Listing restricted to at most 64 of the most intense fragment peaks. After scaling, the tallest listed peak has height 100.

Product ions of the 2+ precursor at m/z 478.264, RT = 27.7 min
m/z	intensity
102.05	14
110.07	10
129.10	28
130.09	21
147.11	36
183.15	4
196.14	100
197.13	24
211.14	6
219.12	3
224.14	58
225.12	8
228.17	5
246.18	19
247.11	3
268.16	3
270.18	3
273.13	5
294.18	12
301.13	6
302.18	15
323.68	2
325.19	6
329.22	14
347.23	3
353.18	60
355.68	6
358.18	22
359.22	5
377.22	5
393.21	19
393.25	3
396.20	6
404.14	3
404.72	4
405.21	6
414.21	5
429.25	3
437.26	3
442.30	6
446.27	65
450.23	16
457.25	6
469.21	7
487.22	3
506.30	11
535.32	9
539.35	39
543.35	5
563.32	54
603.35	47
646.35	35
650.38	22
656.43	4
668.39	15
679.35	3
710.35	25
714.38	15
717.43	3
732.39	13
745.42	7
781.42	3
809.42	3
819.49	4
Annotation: 147.11 = y1 +K, 246.18 = y2 +V, 393.21 = y3 +M[+15.9949], 506.30 = y4 +L, 603.35 = y5 +P, 302.18 = y5^2, 714.38 = y6 +E[-18.0106], 353.18 = b3 +QLE[-18.0106], 450.23 = b4 +P, 563.32 = b5 +L, 710.35 = b6 +M[+15.9949], 809.42 = b7 +V, 129.10 = y1-H2O, 130.09 = y1-NH3, 228.17 = y2-H2O, 329.22 = y3-CH4SO, 442.30 = y4-CH4SO, 539.35 = y5-CH4SO, 270.18 = y5-CH4SO^2, 650.38 = y6-CH4SO, 224.14 = b2-H2O, 225.12 = b2-NH3, 646.35 = b6-CH4SO, 745.42 = b7-CH4SO, 325.19 = a3, 535.32 = a5, 781.42 = a7, 446.27 = precursor-CH4SO^2, 183.15 = internal PL-CO, 211.14 = internal PL, 219.12 = internal M[+15.9949]V-CO, 247.11 = internal M[+15.9949]V, 358.18 = internal PLM[+15.9949], 457.25 = internal PLM[+15.9949]V, 469.21 = internal E[-18.0106]PLM[+15.9949]
Ranking:
1. QLE[-18.0106]PLM[+15.9949]VK, probability 65%

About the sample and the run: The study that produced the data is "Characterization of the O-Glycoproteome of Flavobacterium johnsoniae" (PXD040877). Sample species: Flavobacterium johnsoniae UW101. Sample details: strain: UW101; material: soluble fraction; extract: SDS-PAGE gel bands, trypsin digest. The peptides result from digestion with trypsin. Acquisition was done on Orbitrap Fusion Lumos.